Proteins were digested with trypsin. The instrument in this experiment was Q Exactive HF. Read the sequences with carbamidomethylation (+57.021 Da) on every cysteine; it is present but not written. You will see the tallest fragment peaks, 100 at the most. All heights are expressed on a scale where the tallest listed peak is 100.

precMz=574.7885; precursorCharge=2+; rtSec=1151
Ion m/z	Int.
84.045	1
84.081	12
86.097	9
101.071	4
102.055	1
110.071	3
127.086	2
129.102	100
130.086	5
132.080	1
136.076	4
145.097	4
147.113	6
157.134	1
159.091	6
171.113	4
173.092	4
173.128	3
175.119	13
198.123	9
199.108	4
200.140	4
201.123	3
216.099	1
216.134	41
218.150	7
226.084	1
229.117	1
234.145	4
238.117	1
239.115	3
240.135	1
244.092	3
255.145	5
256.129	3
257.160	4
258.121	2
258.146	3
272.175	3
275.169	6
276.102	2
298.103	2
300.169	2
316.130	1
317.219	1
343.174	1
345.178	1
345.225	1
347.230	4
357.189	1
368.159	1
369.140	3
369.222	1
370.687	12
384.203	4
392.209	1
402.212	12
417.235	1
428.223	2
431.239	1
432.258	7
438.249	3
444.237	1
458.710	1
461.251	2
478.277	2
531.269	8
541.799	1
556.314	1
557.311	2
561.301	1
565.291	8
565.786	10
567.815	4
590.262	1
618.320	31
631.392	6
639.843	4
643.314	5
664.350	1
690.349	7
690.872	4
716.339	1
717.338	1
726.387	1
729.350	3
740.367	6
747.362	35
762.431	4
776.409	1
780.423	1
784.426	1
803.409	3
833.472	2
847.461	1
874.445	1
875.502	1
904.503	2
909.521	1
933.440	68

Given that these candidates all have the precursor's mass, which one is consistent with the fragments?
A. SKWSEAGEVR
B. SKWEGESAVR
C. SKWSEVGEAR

Selected: B, SKWEGESAVR.

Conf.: 99%
Identified fragments: y1 +R = 175.119 | y3 +AV = 345.225 | y4 +S = 432.258 | y5 +E = 561.301 | y6 +G = 618.320 | y7 +E = 747.362 | y8 +W = 933.440 | y9++ +K = 531.269 | b2 +SK = 216.134 | b3 +W = 402.212 | y2-NH3 = 257.160 | y7-H2O = 729.350 | y8-NH3++ = 458.710 | b2-H2O = 198.123 | b2-NH3 = 199.108 | b3-H2O = 384.203 | precursor-H2O++ = 565.786 | int AV = 171.113 | int SAV-H2O = 240.135 | int SAV = 258.146 | int WE = 316.130 | imm E-H2O = 84.045 | imm K-NH3 = 84.081 | imm E = 102.055 | imm W = 159.091